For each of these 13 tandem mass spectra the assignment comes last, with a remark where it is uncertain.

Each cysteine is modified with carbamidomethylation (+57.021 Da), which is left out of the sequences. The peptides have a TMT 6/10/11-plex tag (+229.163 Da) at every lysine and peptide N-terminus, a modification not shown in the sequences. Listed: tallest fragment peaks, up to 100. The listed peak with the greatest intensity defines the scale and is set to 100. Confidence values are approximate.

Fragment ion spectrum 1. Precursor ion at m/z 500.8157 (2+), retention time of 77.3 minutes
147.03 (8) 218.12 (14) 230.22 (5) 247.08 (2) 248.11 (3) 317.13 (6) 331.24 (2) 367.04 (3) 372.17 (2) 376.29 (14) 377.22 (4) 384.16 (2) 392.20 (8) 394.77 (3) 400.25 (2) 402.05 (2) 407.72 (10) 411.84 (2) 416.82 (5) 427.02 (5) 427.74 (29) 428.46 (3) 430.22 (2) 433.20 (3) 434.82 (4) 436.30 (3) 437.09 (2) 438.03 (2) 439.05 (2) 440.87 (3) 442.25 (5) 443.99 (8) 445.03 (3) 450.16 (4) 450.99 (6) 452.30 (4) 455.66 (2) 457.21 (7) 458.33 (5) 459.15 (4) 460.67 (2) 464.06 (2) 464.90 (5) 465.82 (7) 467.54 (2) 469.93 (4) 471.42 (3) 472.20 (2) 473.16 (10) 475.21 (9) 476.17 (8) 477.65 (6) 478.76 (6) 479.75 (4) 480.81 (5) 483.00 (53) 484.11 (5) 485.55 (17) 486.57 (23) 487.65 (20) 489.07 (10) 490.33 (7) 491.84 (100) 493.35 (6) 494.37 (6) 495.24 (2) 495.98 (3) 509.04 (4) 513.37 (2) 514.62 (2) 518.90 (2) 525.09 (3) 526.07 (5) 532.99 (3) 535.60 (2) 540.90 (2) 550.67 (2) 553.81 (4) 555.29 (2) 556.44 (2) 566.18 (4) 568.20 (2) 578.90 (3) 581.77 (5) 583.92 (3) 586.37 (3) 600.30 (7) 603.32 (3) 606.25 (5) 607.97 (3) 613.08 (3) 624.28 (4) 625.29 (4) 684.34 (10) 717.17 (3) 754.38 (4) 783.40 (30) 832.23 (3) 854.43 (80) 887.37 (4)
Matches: no reliable match

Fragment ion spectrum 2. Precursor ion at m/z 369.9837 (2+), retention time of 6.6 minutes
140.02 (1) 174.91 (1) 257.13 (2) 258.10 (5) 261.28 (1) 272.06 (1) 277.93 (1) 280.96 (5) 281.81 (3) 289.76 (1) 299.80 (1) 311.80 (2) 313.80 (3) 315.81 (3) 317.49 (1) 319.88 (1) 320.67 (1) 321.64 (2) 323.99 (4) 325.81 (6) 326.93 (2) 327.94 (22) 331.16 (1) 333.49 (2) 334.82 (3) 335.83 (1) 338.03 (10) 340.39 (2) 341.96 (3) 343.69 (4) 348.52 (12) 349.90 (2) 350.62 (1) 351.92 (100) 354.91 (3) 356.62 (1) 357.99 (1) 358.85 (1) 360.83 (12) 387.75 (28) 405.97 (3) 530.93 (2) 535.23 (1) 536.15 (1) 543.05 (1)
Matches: no confident match

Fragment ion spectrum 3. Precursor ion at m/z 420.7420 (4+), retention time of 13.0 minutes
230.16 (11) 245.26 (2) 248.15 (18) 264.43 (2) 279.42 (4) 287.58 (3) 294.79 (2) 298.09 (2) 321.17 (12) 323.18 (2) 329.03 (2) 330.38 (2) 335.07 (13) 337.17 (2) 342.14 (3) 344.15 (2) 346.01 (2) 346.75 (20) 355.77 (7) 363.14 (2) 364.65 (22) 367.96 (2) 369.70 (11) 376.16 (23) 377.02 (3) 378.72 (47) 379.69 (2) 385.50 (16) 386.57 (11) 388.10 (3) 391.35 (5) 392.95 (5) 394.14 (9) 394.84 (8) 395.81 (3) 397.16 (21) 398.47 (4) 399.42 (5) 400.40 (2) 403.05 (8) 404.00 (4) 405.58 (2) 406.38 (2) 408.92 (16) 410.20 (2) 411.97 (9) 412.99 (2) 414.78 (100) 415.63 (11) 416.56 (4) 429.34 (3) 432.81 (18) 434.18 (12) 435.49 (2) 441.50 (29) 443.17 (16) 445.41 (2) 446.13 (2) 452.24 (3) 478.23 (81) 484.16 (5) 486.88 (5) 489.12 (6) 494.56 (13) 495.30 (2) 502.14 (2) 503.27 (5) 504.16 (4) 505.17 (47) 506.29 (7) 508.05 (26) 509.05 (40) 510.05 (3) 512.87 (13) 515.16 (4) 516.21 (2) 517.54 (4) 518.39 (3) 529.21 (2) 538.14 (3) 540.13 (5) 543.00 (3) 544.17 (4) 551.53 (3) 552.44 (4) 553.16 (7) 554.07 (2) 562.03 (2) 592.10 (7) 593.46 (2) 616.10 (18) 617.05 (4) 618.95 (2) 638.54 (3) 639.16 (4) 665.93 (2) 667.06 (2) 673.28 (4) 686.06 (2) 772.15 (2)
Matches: no confident match

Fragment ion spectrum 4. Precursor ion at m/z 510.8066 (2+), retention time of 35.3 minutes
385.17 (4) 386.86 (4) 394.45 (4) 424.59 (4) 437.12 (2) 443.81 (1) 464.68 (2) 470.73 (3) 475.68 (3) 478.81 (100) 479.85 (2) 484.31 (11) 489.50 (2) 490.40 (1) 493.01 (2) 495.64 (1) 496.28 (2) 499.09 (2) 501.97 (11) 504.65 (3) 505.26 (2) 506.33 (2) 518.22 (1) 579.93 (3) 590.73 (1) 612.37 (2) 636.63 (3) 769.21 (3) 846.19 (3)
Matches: not identified

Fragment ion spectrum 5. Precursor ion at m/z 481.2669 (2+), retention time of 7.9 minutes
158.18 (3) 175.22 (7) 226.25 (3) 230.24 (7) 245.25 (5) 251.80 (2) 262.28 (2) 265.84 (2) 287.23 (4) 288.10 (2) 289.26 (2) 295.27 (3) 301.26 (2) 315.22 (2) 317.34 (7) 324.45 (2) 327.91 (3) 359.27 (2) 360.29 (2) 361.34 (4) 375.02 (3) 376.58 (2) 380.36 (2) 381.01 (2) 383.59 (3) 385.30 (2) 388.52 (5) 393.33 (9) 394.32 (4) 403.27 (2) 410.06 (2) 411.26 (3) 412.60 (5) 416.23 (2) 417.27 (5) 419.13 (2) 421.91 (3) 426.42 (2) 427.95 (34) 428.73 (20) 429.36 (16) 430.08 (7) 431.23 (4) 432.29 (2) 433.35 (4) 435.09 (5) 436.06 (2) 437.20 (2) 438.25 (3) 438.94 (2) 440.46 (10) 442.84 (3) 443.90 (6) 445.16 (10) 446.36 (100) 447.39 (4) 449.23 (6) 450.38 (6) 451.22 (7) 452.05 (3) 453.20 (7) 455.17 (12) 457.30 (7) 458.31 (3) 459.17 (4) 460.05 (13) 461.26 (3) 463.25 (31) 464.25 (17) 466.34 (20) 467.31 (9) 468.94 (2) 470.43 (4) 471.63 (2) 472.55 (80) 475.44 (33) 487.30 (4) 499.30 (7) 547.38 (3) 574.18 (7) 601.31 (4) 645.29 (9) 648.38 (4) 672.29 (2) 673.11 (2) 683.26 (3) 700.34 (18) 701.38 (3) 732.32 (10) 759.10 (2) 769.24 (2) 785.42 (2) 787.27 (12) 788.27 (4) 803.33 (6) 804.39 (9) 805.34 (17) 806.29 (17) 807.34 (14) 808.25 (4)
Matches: {"SASPQSR": "25%", "anything else": "75%"}
Peak labels:
472.55 → precursor-H2O 2+
475.44 → b3
700.34 → b5
787.27 → b6
645.29 → y6
457.30 → b3-H2O
175.22 → y1
574.18 → y5
487.30 → y4
788.27 → b6 M+1
458.31 → b3-H2O M+1
701.38 → b5 M+1
289.26 → a1
360.29 → a2

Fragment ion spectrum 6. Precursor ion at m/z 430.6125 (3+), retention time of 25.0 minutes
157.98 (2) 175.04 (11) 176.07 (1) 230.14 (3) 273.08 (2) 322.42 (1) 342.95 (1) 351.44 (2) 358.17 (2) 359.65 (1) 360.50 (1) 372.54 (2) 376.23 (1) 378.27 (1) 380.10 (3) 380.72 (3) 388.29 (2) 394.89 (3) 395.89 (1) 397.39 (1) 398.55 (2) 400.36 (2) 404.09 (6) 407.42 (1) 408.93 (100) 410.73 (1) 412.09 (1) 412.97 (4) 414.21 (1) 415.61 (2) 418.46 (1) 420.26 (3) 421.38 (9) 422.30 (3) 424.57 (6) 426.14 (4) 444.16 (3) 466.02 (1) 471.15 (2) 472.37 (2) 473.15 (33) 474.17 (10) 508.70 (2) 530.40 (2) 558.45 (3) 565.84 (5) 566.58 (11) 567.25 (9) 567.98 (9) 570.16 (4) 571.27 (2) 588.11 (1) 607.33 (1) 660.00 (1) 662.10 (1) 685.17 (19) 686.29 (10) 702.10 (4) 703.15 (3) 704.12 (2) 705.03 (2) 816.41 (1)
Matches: not identified

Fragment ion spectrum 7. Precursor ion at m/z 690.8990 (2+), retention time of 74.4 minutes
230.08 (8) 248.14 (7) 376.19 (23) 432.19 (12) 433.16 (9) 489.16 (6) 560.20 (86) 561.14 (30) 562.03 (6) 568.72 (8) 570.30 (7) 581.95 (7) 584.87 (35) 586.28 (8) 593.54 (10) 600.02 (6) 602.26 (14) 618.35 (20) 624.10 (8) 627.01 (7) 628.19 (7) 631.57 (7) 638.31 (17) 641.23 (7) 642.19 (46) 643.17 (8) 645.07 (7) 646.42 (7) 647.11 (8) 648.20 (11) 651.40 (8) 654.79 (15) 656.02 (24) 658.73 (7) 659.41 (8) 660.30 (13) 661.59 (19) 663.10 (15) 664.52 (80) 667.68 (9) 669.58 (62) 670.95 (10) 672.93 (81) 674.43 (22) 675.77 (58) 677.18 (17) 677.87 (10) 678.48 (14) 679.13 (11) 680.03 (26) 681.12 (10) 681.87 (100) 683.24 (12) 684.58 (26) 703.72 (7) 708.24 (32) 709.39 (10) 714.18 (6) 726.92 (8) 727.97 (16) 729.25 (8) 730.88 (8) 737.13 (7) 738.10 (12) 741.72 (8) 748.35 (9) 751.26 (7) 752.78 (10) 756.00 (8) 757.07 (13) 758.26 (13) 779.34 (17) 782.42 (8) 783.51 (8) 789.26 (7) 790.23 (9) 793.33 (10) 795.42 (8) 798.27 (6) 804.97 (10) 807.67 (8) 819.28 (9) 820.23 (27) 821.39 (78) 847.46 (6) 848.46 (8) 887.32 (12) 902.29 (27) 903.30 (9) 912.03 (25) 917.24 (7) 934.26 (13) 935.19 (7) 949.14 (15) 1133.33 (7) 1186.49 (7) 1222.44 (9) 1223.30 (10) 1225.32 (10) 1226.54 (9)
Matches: unknown

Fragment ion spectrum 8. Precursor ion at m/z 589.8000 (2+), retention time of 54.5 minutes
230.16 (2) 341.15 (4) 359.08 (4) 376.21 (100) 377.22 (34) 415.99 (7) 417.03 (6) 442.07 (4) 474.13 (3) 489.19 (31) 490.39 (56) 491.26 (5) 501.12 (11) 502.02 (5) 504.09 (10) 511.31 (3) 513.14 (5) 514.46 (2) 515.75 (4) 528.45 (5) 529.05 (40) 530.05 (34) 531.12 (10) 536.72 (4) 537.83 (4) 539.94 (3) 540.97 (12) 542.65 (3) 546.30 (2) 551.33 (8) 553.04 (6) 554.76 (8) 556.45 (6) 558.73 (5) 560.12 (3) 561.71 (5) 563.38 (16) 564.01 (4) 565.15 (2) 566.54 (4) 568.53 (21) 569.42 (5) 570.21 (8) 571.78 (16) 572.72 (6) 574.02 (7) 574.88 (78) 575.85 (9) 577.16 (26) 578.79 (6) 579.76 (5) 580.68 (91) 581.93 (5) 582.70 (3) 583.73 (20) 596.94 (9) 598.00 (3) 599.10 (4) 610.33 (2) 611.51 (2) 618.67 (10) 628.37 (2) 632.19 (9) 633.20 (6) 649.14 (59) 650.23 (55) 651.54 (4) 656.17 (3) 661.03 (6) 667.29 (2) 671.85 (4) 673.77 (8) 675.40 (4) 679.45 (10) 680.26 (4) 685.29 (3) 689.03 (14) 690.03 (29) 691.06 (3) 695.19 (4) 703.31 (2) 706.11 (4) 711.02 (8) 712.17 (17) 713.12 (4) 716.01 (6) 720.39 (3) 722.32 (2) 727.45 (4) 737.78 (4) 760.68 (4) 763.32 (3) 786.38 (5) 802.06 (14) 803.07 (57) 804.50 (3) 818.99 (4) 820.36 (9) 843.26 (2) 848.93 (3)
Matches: unassigned

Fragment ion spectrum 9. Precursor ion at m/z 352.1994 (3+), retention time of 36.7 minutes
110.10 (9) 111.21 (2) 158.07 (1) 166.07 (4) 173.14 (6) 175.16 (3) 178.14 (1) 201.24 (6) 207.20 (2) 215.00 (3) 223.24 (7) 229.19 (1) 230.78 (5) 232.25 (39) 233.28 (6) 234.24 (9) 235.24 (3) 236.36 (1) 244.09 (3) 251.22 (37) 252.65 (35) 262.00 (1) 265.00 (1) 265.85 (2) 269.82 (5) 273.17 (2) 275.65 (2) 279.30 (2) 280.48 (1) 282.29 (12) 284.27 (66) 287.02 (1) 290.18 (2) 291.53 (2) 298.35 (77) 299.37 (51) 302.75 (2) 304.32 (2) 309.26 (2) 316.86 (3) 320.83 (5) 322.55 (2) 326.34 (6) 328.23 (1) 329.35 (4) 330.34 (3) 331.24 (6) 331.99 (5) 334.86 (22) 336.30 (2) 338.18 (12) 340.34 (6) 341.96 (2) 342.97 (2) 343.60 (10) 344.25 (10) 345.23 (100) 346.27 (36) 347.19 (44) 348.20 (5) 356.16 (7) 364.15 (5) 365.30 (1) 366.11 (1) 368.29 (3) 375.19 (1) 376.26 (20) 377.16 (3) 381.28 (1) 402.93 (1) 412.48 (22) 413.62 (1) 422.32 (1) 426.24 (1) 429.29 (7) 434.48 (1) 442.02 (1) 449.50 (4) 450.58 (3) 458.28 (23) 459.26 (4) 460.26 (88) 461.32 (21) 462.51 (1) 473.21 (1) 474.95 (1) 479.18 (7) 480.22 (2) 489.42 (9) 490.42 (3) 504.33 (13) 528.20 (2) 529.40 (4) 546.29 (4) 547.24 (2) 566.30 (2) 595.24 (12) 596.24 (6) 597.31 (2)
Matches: {"DLHIDGR": "85%", "DLHLGDR": "5%"}
Different peptides fit this precursor.
Peak labels (top candidate):
345.23 → b1
460.26 → y4
298.35 → b3 2+
347.19 → y3
232.25 → y2
458.28 → b2
412.48 → b5 2+
461.32 → y4 M+1
595.24 → b3
110.10 → immonium H
596.24 → b3 M+1
459.26 → b2 M+1
175.16 → y1

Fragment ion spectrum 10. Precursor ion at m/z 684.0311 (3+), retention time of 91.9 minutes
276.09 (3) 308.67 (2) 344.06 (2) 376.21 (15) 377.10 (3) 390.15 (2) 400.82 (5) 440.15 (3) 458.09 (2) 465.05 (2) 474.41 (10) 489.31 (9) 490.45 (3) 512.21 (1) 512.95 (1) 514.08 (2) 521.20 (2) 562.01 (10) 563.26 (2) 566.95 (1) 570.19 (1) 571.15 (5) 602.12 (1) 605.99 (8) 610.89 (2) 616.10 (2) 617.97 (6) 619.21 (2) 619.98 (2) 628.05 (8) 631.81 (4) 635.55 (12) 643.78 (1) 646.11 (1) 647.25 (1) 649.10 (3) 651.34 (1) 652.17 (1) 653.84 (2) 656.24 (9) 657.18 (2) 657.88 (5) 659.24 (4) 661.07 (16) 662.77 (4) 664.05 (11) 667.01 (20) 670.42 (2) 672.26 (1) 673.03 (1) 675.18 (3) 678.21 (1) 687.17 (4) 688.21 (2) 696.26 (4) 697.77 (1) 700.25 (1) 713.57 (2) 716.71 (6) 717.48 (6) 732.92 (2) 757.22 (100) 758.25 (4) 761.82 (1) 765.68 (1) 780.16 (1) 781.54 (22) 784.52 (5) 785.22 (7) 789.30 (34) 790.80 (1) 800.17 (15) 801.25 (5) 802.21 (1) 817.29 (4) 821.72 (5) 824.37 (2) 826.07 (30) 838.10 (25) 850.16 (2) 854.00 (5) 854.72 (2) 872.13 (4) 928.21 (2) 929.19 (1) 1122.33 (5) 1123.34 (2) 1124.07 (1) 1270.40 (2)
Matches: {"SLDYEDAVFYEIK": "85%", "anything else": "15%"}
Peak labels:
838.10 → b12 2+
781.54 → y4 or b11 2+
376.21 → y1
635.55 → b9 2+
562.01 → b8 2+
489.31 → y2
1122.33 → b8
377.10 → y1 M+1
490.45 → y2 M+1
1123.34 → b8 M+1

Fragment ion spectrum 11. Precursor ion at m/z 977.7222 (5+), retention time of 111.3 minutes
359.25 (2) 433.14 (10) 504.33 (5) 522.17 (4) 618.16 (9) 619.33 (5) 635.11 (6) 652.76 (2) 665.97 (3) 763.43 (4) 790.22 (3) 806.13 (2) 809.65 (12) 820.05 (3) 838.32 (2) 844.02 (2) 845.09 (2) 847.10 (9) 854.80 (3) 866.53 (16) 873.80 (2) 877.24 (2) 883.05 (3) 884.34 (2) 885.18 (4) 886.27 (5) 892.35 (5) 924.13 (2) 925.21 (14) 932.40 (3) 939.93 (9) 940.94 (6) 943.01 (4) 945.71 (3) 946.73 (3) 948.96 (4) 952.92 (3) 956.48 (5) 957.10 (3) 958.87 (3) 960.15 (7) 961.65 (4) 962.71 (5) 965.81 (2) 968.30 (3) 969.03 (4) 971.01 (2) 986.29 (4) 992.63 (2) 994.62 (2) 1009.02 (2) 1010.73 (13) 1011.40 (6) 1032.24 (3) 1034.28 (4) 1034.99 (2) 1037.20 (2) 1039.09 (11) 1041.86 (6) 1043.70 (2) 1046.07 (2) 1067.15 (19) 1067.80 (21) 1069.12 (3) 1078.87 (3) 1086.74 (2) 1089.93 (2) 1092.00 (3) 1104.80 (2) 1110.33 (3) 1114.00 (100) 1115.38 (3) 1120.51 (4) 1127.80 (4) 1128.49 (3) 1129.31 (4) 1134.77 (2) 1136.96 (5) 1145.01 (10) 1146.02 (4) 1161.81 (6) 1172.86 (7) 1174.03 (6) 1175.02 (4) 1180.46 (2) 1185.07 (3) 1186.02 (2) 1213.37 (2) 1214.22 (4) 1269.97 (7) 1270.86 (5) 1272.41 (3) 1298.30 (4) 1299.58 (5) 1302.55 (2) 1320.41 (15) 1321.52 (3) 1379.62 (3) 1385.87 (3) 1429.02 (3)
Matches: none found

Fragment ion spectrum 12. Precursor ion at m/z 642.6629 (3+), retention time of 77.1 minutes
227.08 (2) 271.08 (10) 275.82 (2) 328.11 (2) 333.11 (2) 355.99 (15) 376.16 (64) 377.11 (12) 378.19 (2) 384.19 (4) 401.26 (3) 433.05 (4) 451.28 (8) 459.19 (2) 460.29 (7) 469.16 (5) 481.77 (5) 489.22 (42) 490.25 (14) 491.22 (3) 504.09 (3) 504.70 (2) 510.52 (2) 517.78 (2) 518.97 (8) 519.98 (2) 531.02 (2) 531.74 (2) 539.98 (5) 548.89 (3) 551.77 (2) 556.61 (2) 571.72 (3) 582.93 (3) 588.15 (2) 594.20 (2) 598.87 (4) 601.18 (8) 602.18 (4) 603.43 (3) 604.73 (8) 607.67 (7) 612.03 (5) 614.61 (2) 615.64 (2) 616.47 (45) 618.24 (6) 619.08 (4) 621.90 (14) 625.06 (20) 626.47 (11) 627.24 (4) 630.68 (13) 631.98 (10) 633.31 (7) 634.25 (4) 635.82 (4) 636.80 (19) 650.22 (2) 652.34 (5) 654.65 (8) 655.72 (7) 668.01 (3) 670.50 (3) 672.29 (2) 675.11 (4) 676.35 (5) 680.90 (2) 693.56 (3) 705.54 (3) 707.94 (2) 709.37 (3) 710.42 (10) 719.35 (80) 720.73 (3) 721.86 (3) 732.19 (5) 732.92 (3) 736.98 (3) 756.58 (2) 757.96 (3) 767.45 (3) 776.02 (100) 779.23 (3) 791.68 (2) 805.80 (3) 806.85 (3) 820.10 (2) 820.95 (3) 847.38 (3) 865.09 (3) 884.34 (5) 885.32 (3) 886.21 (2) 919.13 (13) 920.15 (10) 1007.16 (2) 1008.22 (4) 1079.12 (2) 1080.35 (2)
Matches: {"CELSTVCDGGELK": "95%"}
Peak labels:
776.02 → b12 2+
719.35 → b11 2+ or b4
376.16 → y1
489.22 → y2
636.80 → precursor-H2O 3+
490.25 → y2 M+1
919.13 → b6
377.11 → y1 M+1
626.47 → b9 2+
710.42 → b11-H2O 2+
631.98 → b3
518.97 → b2
618.24 → y3
732.19 → y5
847.38 → y6
519.98 → b2 M+1

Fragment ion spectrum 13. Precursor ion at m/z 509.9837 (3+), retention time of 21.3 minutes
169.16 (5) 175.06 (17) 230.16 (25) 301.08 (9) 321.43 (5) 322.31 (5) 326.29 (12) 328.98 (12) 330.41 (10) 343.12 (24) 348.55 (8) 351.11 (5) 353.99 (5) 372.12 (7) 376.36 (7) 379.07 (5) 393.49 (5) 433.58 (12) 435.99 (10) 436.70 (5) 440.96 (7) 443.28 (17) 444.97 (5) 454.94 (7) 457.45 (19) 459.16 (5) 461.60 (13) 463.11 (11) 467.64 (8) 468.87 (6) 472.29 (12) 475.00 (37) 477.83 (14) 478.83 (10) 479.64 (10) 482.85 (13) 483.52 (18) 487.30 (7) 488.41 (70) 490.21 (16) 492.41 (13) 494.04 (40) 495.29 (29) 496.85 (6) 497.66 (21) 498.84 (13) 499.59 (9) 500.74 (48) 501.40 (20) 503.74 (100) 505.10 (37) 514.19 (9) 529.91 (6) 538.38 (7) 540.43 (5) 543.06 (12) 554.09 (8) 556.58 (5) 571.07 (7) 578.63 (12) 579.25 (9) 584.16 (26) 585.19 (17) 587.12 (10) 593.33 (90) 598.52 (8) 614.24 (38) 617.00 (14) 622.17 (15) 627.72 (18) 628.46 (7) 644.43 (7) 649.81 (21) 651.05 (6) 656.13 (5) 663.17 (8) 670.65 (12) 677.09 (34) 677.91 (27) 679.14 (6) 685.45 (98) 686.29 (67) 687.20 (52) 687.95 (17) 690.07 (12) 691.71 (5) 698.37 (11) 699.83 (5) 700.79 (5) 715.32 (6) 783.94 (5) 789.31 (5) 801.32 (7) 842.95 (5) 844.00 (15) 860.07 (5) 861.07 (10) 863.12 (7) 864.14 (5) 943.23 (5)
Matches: no reliable match

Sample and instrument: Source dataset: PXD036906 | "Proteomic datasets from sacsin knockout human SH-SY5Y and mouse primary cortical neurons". Taxon: Mus musculus. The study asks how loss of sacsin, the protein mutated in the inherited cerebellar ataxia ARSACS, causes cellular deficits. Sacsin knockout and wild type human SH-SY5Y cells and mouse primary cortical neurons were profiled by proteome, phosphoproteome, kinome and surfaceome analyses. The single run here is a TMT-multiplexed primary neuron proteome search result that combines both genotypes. Cleaved with trypsin. MS2 fragmentation method: CID. Expect fragment mass errors of up to 0.5 m/z.